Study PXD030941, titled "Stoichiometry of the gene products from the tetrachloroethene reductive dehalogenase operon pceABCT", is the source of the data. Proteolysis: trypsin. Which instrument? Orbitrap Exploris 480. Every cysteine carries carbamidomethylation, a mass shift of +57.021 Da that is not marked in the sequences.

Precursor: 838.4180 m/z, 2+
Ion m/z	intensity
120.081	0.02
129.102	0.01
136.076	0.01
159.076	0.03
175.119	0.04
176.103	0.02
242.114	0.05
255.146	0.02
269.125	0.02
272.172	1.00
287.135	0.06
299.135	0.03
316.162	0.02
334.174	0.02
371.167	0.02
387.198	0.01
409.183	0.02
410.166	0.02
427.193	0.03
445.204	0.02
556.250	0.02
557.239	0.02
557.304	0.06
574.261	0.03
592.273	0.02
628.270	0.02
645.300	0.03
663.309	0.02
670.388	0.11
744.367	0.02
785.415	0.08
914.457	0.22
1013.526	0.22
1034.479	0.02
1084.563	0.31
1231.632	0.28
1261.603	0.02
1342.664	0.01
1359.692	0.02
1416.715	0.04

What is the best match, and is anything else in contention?
GTTGQFAVEDLGIDPR
Confidence: 0.99

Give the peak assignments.
120.08 imm(F); 159.08 b(2); 175.12 y(1); 242.11 b(3)-H2O; 255.15 y(2)-NH3; 269.13 internal TGQ-H2O; 272.17 y(2); 287.14 internal TGQ; 299.14 b(4)-H2O; 387.20 y(3); 427.19 b(5)-H2O; 445.20 b(5); 557.30 y(5); 574.26 b(6)-H2O; 592.27 b(6); 645.30 b(7)-H2O; 663.31 b(7); 670.39 y(6); 744.37 b(8)-H2O; 785.42 y(7); 914.46 y(8); 1013.53 y(9); 1084.56 y(10); 1231.63 y(11); 1342.66 y(12)-NH3; 1359.69 y(12); 1416.72 y(13)

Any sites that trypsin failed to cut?
None.

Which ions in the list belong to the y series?
y1, y2, y3, y5, y6, y7, y8, y9, y10, y11, y12 and y13.